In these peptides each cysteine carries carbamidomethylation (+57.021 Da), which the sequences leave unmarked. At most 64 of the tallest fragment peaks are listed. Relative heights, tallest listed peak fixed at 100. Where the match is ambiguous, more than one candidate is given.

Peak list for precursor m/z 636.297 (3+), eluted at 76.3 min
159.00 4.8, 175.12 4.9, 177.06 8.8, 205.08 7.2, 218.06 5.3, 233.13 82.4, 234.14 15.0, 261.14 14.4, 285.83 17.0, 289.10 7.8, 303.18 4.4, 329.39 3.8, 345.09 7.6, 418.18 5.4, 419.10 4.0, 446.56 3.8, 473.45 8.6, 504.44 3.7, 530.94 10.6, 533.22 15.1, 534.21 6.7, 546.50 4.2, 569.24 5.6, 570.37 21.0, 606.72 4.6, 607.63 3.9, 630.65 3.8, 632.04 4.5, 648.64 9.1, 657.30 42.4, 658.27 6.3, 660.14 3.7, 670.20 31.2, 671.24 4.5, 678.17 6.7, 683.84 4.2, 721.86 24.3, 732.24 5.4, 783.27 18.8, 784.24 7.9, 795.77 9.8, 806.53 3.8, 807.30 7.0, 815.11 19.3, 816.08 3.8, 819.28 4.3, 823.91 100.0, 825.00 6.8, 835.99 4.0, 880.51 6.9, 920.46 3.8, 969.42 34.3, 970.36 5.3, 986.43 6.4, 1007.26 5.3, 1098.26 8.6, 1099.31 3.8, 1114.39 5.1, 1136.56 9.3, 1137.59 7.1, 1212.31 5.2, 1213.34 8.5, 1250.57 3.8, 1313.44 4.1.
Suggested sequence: FIGFETNEWLHDENR (secure)
PTMs: none; Explained intensity: 65%; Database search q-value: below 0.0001; Protein: Glutaconate CoA-transferase subunit B (gctB, D6GTN2); Protein's organism: Filifactor alocis; Residues the ladder does not order: N7-E8
Annotation:
159.00 4.8 <immonium W>, 175.12 4.9 <y1>, 177.06 8.8 <?>, 205.08 7.2 <?>, 218.06 5.3 <?>, 233.13 82.4 <a2>, 234.14 15.0 <?>, 261.14 14.4 <b2>, 285.83 17.0 <?>, 289.10 7.8 <y2>, 303.18 4.4 <?>, 329.39 3.8 <?>, 345.09 7.6 <?>, 418.18 5.4 <y3>, 419.10 4.0 <?>, 446.56 3.8 <?>, 473.45 8.6 <?>, 504.44 3.7 <?>, 530.94 10.6 <y12+++>, 533.22 15.1 <y4>, 534.21 6.7 <y4 13C>, 546.50 4.2 <?>, 569.24 5.6 <?>, 570.37 21.0 <?>, 606.72 4.6 <y9++>, 607.63 3.9 <?>, 630.65 3.8 <?>, 632.04 4.5 <?>, 648.64 9.1 <y10-NH3++ or y10-H2O++>, 657.30 42.4 <y10++>, 658.27 6.3 <?>, 660.14 3.7 <?>, 670.20 31.2 <y5>, 671.24 4.5 <y5 13C>, 678.17 6.7 <?>, 683.84 4.2 <?>, 721.86 24.3 <y11++>, 732.24 5.4 <?>, 783.27 18.8 <y6>, 784.24 7.9 <y6 13C>, 795.77 9.8 <y12++>, 806.53 3.8 <?>, 807.30 7.0 <?>, 815.11 19.3 <y13-H2O++ or y13-NH3++>, 816.08 3.8 <?>, 819.28 4.3 <?>, 823.91 100.0 <y13++>, 825.00 6.8 <?>, 835.99 4.0 <?>, 880.51 6.9 <y14++>, 920.46 3.8 <?>, 969.42 34.3 <y7>, 970.36 5.3 <y7 13C>, 986.43 6.4 <?>, 1007.26 5.3 <?>, 1098.26 8.6 <?>, 1099.31 3.8 <?>, 1114.39 5.1 <?>, 1136.56 9.3 <?>, 1137.59 7.1 <?>, 1212.31 5.2 <?>, 1213.34 8.5 <?>, 1250.57 3.8 <?>, 1313.44 4.1 <y10>.

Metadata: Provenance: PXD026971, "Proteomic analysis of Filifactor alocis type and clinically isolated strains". Taxonomy: Filifactor alocis. Sample conditions: material: cells; medium: fastidious anaerobe agar; time: 3 days; extract: tryptic digest (PreOmics iST). Digestion was done with trypsin. The mass spectrometer used was Orbitrap Fusion, with HCD as the fragmentation method. Low-resolution MS/MS; allow 0.5 m/z on fragment masses.